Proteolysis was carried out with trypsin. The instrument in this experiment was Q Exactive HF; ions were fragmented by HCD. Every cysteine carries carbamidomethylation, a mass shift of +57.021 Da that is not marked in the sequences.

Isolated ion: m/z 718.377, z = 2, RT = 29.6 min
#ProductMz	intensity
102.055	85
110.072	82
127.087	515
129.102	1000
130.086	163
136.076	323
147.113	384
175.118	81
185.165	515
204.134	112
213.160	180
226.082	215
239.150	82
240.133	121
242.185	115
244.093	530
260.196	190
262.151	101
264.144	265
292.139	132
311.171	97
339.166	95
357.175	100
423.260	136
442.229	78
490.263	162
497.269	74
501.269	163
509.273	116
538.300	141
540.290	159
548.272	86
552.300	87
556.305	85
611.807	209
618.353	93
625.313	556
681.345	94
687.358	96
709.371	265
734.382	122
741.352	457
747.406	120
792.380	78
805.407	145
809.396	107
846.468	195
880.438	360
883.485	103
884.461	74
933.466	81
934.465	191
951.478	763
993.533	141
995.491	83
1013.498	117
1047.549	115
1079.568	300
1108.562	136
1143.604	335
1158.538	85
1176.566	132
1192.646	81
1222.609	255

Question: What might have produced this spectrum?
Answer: ENLKAAQEEYIK - 99%

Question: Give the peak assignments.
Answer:
y1 147.113
y2 260.196
y3 423.260
y4 552.300
y5 681.345
y6 809.396
y7 880.438
y8 951.478
y9 1079.568
y9++ 540.290
y10 1192.646
b2 244.093
b3 357.175
b5 556.305
b8 884.461
b9 1013.498
b10 1176.566
y1-H2O 129.102
y1-NH3 130.086
y2-H2O 242.185
y6-NH3 792.380
y8-H2O 933.466
y8-NH3 934.465
b2-H2O 226.082
b3-H2O 339.166
b5-H2O 538.300
b9-H2O 995.491
b10-H2O 1158.538
a1 102.055
p-H2O++ 709.371
imm(Y) 136.076

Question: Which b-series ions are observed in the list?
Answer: b2, b3, b5, b8, b9 and b10.

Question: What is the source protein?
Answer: Fructose-bisphosphate aldolase A (Aldoa, P05064), residues 319 to 330; the same sequence is also encoded elsewhere (other genes: 1).

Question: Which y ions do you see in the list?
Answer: y1, y2, y3, y4, y5, y6, y7, y8, y9 and y10.